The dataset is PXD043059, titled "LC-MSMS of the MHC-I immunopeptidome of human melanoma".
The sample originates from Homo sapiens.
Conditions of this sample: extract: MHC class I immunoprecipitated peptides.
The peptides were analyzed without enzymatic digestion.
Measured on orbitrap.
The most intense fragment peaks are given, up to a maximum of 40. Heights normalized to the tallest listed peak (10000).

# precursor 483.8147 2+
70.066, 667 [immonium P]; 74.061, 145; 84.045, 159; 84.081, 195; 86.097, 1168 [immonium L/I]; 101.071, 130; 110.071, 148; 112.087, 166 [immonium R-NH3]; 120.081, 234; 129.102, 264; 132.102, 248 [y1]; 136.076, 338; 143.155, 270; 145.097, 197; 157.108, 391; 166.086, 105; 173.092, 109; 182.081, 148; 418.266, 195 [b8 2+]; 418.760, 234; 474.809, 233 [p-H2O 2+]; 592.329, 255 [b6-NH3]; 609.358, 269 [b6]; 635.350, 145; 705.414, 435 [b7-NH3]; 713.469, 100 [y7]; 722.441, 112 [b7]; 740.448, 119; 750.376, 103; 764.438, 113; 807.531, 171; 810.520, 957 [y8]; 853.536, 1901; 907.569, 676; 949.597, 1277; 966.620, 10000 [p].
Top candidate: RPAGARLLL [85%] or something unlisted [15%]
Modifications: none | Precursor mass error: +1.5 ppm | Matched intensity: 66% | Bonds covered: 5 of 8 | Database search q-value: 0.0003 | Protein match: Erythroferrone (ERFE, Q4G0M1) | Position in protein: 6-14